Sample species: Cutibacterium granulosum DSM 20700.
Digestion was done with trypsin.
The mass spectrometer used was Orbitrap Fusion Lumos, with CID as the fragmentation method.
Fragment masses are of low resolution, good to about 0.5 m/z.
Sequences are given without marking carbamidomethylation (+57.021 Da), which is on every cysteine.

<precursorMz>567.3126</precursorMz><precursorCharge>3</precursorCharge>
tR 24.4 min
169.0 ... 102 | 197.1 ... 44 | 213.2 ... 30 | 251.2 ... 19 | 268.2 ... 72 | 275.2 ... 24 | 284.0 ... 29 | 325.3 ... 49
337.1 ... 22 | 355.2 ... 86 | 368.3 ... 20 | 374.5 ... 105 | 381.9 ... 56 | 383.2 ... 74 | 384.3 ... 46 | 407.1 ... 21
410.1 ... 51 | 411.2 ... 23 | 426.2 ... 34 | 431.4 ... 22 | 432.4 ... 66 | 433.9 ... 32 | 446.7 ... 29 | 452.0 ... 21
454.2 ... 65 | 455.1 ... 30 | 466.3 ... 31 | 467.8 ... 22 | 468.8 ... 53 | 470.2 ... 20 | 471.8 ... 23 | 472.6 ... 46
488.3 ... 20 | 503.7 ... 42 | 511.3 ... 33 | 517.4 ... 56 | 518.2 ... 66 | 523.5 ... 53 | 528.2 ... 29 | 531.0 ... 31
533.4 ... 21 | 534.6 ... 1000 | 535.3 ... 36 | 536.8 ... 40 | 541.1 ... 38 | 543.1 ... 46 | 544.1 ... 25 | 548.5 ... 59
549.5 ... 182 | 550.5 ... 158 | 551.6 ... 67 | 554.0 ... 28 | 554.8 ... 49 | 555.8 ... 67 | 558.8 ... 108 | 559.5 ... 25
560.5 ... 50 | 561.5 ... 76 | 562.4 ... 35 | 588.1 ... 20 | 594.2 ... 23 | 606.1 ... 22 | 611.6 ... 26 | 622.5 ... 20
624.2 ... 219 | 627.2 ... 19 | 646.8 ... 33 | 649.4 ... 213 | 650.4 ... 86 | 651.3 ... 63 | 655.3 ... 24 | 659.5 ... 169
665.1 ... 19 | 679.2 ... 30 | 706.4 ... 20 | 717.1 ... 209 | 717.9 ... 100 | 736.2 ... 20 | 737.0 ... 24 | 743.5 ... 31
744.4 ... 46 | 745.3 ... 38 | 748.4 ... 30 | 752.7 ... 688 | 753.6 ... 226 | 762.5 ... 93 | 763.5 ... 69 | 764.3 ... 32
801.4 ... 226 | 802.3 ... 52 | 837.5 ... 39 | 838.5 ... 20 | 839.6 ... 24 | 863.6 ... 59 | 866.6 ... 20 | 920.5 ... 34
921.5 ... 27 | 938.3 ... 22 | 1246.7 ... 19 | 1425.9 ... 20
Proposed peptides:
1) VPADAPAGSATISTSVKK: 99%
Mods: none
Formula: C73H126N20O26
Backbone bonds with an ion: 11 of 17
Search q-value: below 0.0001
Precursor neutral mass: 1698.916 Da
Order not shown by the fragments: P6-A7, G8-A10, S13-S15
Annotation: {"y17(3+)": 534.6, "y16(2+)": 752.7, "y17(2+)": 801.4, "y13(2+)": 624.2, "y6": 649.4, "y15(2+)": 717.1, "y14(2+)": 659.5, "y3": 374.5, "a2": 169.0, "y7": 762.5, "a4": 355.2, "y6 M+1": 650.4, "b4": 383.2, "b3": 268.2, "b5": 454.2, "y8": 863.6, "b2": 197.1, "b10": 837.5, "y2": 275.2, "b16": 1425.9, "b7": 622.5, "b10 M+1": 838.5, "y13": 1246.7}